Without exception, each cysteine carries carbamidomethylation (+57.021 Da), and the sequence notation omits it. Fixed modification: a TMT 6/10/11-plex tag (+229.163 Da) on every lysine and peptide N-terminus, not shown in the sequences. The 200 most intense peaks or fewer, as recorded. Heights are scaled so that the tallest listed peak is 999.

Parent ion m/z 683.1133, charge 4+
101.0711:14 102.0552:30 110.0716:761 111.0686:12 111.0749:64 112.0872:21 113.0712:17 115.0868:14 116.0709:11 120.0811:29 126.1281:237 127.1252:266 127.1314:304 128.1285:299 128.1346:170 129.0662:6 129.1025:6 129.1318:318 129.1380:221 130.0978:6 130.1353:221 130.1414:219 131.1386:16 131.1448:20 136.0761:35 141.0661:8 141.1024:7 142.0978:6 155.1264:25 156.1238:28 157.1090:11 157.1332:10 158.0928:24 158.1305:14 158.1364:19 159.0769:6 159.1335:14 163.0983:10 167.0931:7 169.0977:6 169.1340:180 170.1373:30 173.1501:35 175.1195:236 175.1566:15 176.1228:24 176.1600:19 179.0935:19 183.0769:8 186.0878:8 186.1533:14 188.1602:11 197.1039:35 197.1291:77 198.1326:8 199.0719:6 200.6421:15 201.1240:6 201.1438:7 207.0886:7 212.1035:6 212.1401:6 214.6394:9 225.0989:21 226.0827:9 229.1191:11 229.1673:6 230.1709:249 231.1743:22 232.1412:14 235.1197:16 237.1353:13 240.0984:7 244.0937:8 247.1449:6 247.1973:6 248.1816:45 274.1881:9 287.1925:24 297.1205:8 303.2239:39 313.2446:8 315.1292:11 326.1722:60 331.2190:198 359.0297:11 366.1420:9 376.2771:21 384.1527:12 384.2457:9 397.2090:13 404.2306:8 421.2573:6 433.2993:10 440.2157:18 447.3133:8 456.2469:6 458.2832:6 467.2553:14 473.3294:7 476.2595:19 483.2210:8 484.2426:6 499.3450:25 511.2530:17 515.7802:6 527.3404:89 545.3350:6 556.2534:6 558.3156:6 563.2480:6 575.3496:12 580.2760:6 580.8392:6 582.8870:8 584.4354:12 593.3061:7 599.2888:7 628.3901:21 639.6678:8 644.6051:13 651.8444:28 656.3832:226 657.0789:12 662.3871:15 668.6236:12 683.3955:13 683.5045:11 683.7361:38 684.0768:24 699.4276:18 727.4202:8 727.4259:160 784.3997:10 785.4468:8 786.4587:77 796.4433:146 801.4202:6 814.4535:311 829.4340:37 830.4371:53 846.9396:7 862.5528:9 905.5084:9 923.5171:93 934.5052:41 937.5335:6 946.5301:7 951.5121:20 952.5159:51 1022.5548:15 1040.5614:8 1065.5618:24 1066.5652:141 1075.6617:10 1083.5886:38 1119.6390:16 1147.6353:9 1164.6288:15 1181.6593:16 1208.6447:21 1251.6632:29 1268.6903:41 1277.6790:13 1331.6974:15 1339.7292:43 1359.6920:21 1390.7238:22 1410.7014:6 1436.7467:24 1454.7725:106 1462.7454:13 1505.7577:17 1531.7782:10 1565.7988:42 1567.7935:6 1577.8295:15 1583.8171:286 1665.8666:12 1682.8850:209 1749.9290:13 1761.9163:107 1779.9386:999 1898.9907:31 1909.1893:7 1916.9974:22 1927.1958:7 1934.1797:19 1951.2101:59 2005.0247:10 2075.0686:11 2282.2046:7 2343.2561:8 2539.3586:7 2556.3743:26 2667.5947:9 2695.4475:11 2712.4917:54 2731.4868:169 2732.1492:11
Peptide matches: {"TPVEASHPVENASVPRPSSHFVR": 0.99}
Modified residues: only the fixed ones
Theoretical neutral mass: 2728.4248 Da
Error: -0.3 ppm
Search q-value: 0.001
Protein: Golgin subfamily A member 5 (GOLGA5, Q8TBA6)
Protein positions: 90-112
Organism: Homo sapiens
Precursor neutral mass: 2728.424 Da
Marked peaks: imm. E = 102.0552; imm. H = 110.0716; imm. H isotope = 111.0749; imm. R-NH3 = 112.0872; imm. F = 120.0811; tag reporter = 126.1281; tag reporter = 127.1252; tag reporter = 127.1314; tag reporter = 128.1285; tag reporter = 128.1346; tag reporter = 129.1318; tag reporter = 129.1380; tag reporter = 130.1353; tag reporter = 130.1414; tag reporter = 131.1386; tag reporter = 131.1448; AS-H2O internal = 141.0661; y1-H2O = 157.1090; y1-NH3 = 158.0928; AS internal = 159.0769; PV-CO internal = 169.1340; PV-CO internal isotope = 170.1373; y1 = 175.1195; y1 isotope = 176.1228; NA internal = 186.0878; SH-CO internal = 197.1039; PV internal = 197.1291; PV internal isotope = 198.1326; VE-CO internal = 201.1240; SH-H2O internal = 207.0886; SH internal = 225.0989; EN-H2O internal = 226.0827; VE internal = 229.1191; tag ion = 230.1709; tag ion isotope = 231.1743; HP internal = 235.1197; EN internal = 244.0937; FV internal = 247.1449; y2 = 274.1881; ENA-H2O internal = 297.1205; a1 = 303.2239; ENA internal = 315.1292; PVE internal = 326.1722; b1 = 331.2190; PVEA internal = 397.2090; y3-NH3 = 404.2306; y3 = 421.2573; PVEN internal = 440.2157; b7-H2O++ = 467.2553; b7++ = 476.2595; PVEAS internal = 484.2426; a3 = 499.3450; PVENA internal = 511.2530; b8-H2O++ = 515.7802; b3 = 527.3404; PSSHF internal = 556.2534; y4 = 558.3156; a4 = 628.3901; b4 = 656.3832; a5 = 699.4276; b5 = 727.4259; a6 = 786.4587; b6-H2O = 796.4433; b6 = 814.4535; y7 = 829.4340; a7 = 923.5171; b7 = 951.5121; y9-NH3 = 1065.5618; a9 = 1119.6390; b9 = 1147.6353; y10-NH3 = 1164.6288; y10 = 1181.6593; y11-NH3 = 1251.6632; y11 = 1268.6903; y12 = 1339.7292; b11 = 1390.7238; y13-NH3 = 1436.7467; y14-NH3 = 1565.7988; y16-NH3 = 1761.9163

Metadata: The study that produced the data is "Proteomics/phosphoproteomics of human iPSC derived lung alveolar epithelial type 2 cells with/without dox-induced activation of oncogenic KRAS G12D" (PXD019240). The sample was obtained from Homo sapiens. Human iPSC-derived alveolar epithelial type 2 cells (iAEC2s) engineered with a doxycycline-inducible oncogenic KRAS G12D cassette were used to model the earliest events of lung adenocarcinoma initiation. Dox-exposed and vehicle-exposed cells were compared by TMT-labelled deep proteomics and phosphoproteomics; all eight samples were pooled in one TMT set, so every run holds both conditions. The sample: strain: iPSC line with NKX2-1 GFP and SFTPC tdTomato reporters; material: iPSC-derived alveolar epithelial type 2 cells; genotype: doxycycline-inducible KRAS G12D in AAVS1; extract: whole proteome; tmt mix: doxycycline vs vehicle. The protease used was trypsin. Acquired on Q Exactive HF-X. These are deconvoluted peaks, so an ion of higher charge, the precursor included, can appear at its 1+ m/z.